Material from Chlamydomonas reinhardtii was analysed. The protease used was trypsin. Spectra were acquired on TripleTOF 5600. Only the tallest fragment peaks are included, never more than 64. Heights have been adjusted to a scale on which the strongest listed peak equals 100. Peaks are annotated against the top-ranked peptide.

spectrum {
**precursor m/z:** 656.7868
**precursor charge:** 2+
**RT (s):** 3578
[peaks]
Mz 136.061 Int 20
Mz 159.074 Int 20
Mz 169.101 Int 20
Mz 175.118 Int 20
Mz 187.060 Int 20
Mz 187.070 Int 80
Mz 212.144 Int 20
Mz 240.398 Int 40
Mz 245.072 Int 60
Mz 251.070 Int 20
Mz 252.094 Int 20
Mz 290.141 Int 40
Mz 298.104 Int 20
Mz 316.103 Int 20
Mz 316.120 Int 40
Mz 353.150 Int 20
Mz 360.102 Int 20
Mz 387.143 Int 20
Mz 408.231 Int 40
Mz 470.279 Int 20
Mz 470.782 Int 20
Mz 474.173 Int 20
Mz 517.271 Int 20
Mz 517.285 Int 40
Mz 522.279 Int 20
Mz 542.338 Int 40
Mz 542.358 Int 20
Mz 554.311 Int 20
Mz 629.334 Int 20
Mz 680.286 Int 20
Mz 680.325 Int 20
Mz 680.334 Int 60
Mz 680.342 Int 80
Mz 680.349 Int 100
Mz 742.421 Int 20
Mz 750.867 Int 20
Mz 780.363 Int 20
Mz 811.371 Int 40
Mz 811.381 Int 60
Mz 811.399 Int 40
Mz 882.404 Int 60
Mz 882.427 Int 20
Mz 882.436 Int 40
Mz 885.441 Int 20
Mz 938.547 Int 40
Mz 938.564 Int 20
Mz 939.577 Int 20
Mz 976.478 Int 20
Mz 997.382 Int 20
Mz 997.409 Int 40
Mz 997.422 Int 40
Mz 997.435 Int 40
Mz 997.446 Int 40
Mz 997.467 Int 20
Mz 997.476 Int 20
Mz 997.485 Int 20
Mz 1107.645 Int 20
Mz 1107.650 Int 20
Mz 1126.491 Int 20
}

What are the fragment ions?
175.118 [y1], 290.141 [y2], 517.271 [y4], 680.334 [y5], 811.381 [y6], 882.404 [y7], 997.446 [y8], 1126.491 [y9], 187.070 [b2], 298.104 [b3-H2O], 159.074 [a2]

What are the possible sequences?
{"DAEDAMYNLDR": "99%"}